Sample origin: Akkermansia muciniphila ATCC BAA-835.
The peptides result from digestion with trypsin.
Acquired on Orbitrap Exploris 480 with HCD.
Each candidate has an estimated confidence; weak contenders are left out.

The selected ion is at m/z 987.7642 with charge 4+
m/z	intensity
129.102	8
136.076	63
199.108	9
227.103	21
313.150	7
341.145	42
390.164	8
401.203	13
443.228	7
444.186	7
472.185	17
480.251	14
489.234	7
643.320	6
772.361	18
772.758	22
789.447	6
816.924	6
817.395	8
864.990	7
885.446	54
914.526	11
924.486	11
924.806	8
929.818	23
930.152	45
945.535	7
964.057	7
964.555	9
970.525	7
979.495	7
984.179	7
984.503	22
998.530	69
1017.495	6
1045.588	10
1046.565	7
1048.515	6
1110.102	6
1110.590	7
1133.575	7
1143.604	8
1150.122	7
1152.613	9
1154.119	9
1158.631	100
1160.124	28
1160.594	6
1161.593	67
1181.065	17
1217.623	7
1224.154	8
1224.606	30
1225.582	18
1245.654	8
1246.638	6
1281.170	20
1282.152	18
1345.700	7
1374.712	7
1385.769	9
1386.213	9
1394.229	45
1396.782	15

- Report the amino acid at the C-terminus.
  Lysine (K)

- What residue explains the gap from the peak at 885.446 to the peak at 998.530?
  With a residue mass of 113.084, leucine or isoleucine (L/I) matches the gap of 113.084.

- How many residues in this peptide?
  Residues: 34.

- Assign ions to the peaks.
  {"1158.631": "y20(2+)", "998.530": "b9", "1161.593": "b10", "136.076": "immonium Y", "885.446": "b8", "1394.229": "y24(2+)", "930.152": "y24(3+) M+1", "341.145": "internal PEN", "929.818": "y24(3+)", "772.758": "y20(3+)", "227.103": "internal PE", "1281.170": "y22(2+)", "772.361": "b7", "472.185": "internal PENM", "480.251": "b5", "914.526": "y16(2+)", "1045.588": "y18(2+)", "964.555": "y17(2+) M+1", "199.108": "internal PE-CO", "390.164": "internal YPE", "1224.154": "y21(2+)", "1245.654": "y11", "129.102": "y1-H2O", "1345.700": "y23(2+)", "984.179": "y25(3+)", "1150.122": "y20-NH3(2+)", "489.234": "internal PEYV", "964.057": "y17(2+)", "864.990": "y15(2+)", "443.228": "b8(2+)", "1110.102": "y19(2+)", "643.320": "b6", "789.447": "y7"}

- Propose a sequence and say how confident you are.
  GLTHAYELLYPENMPEYVVIELKNGERPLVFEGK, confident

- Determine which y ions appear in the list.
  y7, y11, y15, y16, y17, y18, y19, y20, y21, y22, y23, y24 and y25.

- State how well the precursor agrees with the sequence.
  That is an error of +2.5 ppm, since the calculated m/z is 987.7618.

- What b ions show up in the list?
  b5, b6, b7, b8, b9 and b10.

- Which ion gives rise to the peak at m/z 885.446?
  Peak at m/z 885.446, assigned b8: the first 8 residues (GLTHAYEL), charge 1+.